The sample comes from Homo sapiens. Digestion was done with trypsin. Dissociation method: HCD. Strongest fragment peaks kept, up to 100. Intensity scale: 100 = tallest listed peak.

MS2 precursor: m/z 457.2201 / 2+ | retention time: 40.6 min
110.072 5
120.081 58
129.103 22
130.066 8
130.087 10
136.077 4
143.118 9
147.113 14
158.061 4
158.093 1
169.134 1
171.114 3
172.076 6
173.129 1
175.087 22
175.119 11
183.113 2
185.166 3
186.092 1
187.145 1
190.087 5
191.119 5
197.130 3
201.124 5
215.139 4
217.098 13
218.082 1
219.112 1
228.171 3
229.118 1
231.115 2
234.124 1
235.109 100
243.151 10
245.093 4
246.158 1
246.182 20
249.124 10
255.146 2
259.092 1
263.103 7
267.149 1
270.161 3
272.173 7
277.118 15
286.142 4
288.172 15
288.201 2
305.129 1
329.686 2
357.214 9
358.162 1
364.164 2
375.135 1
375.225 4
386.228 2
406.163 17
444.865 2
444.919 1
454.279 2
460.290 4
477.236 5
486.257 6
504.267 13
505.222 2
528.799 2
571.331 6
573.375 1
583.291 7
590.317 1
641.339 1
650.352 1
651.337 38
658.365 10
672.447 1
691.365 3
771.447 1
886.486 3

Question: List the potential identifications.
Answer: DFFQ[Deamidated]EVK
How sure: 0.99

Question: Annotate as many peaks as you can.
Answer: y1 (147.113), y2 (246.182), y3 (375.225), y4 (504.267), y5 (651.337), b2 (263.103), y1-H2O (129.103), y1-NH3 (130.087), y2-H2O (228.171), y3-H2O (357.214), y4-H2O (486.257), b2-H2O (245.093), a2 (235.109), internal EV-CO (201.124), internal EV (229.118), internal FQ[Deamidated]-CO (249.124), internal Q[Deamidated]E (259.092), internal FQ[Deamidated] (277.118), internal Q[Deamidated]EV (358.162), internal FQ[Deamidated]E (406.163), F immonium (120.081)

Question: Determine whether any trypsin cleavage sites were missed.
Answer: Zero missed sites.

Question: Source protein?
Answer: Thioredoxin domain-containing protein 9 (TXNDC9, O14530), residues 81 to 87.

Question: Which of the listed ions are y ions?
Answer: y1, y2, y3, y4 and y5.